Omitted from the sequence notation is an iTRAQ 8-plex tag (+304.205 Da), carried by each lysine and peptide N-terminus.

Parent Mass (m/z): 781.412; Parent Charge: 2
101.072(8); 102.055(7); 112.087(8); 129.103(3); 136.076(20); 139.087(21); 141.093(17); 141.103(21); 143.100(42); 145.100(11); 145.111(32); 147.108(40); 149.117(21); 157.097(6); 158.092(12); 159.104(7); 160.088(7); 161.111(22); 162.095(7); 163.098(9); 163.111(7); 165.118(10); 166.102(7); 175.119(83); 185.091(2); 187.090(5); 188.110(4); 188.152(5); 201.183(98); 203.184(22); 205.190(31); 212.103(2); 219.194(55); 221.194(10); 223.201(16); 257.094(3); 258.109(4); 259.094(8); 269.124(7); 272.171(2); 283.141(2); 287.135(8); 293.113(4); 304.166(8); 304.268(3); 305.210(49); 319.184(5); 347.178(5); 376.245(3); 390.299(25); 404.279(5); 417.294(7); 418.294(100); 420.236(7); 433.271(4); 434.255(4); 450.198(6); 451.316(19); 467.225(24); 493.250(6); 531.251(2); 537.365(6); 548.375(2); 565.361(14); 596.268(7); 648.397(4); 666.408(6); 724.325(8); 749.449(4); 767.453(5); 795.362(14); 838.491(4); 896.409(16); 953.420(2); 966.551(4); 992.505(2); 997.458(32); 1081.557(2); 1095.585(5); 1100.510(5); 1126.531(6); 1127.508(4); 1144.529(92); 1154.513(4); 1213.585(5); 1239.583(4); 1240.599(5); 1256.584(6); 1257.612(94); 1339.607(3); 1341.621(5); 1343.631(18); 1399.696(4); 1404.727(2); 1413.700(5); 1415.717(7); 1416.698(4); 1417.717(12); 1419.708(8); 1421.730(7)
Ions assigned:
- 101.072: immonium Q
- 102.055: immonium E
- 112.087: immonium R-NH3
- 136.076: immonium Y
- 158.092: y(1)-NH3
- 175.119: y(1)
- 287.135: y(2)-NH3
- 304.166: y(2)
- 305.210: intact tag
- 390.299: a(1)
- 418.294: b(1)
- 450.198: y(3)-NH3
- 467.225: y(3)
- 537.365: a(2)
- 565.361: b(2)
- 596.268: y(4)
- 648.397: b(3)-H2O
- 666.408: b(3)
- 724.325: y(5)
- 749.449: b(4)-H2O
- 767.453: b(4)
- 795.362: y(6)
- 838.491: b(5)
- 896.409: y(7)
- 966.551: b(6)
- 997.458: y(8)
- 1095.585: b(7)
- 1126.531: y(9)-H2O
- 1127.508: y(9)-NH3
- 1144.529: y(9)
Sequence: IFTTAQEYER
Confidence: near certain, 99%
Mods: only the fixed ones | Explained intensity: 41% | Bond coverage: 9 of 9 | Stretches of unproven order: none

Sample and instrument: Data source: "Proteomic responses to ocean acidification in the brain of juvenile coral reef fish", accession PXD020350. Derived from Acanthochromis polyacanthus. Conditions of this sample: material: whole brain; time: juvenile, 5 weeks old; extract: protein, tryptic peptides, SCX fractionated; mixed channels: control and elevated CO2 (short-term, long-term, inter-generational) for sensitive and tolerant parental phenotypes. The proteins underwent trypsin digestion. Mass spectrometer used: Q Exactive HF.